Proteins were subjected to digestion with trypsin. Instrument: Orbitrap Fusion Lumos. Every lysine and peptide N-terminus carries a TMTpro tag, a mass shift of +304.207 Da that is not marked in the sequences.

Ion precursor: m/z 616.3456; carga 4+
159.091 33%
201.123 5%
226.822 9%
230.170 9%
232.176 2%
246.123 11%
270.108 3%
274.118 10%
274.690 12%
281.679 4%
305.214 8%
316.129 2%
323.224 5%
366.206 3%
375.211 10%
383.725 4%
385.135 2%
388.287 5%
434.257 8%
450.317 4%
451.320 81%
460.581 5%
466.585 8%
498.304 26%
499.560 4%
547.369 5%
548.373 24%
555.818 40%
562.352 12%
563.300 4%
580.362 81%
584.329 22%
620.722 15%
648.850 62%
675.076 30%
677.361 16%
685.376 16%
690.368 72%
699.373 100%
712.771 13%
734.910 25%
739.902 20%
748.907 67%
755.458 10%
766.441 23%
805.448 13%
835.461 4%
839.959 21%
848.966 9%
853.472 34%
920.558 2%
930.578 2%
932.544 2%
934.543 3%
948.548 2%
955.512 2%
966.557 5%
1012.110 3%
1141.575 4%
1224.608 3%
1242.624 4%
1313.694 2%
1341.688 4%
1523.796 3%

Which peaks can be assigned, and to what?
159.091 → W immonium
201.123 → internal-TV
246.123 → internal-SW-CO
274.118 → internal-SW
281.679 → y2-H2O++
305.214 → tag ion
316.129 → internal-WE
375.211 → y3-NH3++
383.725 → y3++
434.257 → b1+
451.320 → y1+
498.304 → b3++
555.818 → b4++
562.352 → y2-H2O+
563.300 → b2+
580.362 → y2+
584.329 → b5++
648.850 → b6++
690.368 → b7-H2O++
699.373 → b7++
739.902 → b8-H2O++
748.907 → b8++
766.441 → y3+
805.448 → b9++
835.461 → y4-H2O+
839.959 → b10-H2O++
848.966 → b10++
853.472 → y4+
948.548 → y5-H2O+
966.557 → y5+

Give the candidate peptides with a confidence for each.
EEKDGETVISWEK
P(correct): 99%
Alternative assignments: -

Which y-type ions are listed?
y1, y2, y3, y4 and y5.

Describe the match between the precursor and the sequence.
Expected m/z 616.3453; deviation +0.4 ppm.